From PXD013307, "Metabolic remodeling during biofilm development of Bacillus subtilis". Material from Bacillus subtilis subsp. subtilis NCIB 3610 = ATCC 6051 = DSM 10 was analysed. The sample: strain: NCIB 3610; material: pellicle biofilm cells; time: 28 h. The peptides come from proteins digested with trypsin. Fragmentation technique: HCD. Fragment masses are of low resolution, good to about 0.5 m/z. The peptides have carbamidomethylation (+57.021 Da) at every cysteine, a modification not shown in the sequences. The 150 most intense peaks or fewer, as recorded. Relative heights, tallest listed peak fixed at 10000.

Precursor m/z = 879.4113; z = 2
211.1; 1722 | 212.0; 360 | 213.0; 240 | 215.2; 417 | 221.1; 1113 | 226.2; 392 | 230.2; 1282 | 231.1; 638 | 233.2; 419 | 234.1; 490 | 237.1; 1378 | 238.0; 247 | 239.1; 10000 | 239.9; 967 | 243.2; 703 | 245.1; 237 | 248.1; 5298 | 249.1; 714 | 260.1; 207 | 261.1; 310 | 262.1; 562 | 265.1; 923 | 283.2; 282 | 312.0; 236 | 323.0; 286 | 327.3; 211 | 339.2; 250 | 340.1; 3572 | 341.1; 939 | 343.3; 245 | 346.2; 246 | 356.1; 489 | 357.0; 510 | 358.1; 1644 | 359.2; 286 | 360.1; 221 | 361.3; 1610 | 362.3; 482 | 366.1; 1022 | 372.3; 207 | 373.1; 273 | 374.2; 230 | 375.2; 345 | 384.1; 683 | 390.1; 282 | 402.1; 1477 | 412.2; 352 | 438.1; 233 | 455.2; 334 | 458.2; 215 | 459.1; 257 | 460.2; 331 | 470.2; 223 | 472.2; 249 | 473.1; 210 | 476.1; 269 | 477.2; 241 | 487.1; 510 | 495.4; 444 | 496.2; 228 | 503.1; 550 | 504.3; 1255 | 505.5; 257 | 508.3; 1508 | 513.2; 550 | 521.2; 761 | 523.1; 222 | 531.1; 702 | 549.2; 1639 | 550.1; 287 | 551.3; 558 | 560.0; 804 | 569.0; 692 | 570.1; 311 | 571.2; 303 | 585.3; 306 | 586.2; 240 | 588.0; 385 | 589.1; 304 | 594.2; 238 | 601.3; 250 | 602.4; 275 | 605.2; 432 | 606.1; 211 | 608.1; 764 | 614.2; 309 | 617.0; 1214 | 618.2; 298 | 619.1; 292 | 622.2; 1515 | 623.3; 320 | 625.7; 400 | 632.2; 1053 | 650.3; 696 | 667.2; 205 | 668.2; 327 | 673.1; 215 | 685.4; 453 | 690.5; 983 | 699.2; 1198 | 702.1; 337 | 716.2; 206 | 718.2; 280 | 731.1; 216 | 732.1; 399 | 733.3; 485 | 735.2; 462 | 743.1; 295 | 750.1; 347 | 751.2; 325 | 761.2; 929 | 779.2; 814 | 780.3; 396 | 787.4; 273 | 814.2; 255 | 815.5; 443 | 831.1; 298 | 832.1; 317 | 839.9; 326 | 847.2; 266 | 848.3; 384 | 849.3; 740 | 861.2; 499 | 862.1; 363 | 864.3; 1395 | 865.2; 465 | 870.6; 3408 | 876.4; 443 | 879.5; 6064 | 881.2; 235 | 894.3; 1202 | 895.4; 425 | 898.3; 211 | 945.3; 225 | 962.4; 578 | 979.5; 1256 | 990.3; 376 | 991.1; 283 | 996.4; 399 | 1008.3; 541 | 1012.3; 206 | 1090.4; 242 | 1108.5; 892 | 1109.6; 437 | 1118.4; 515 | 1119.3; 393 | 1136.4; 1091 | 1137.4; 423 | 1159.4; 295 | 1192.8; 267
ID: HTYFTEDNQNFITK
Conf.: very high, 99%
Modified residues: none
Elemental formula: C79H112N20O26
Theoretical neutral mass: 1756.8057 Da
Matched intensity: 45%
Bond coverage: 11 of 13
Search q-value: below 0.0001
Organism: Bacillus subtilis
Order not fixed by the main ion series: H1-T2, T13-K14
Assigned peaks: 211.1 = a2, 221.1 = b2-H2O, 230.2 = y2-H2O, 239.1 = b2, 248.1 = y2, 361.3 = y3, 362.3 = y3 M+1, 402.1 = b3, 508.3 = y4, 521.2 = a4, 549.2 = b4, 550.1 = b4 M+1, 622.2 = y5 or a5, 632.2 = b5-H2O, 650.3 = b5, 699.2 = b11++, 733.3 = y6-NH3, 761.2 = b6-H2O, 779.2 = b6, 780.3 = b6 M+1, 864.3 = y7, 865.2 = y7 M+1, 870.6 = precursor-H2O++, 894.3 = b7, 895.4 = b7 M+1, 962.4 = y8-NH3, 979.5 = y8, 1008.3 = b8, 1090.4 = y9-H2O, 1108.5 = y9, 1109.6 = y9 M+1, 1118.4 = b9-H2O, 1136.4 = b9, 1137.4 = b9 M+1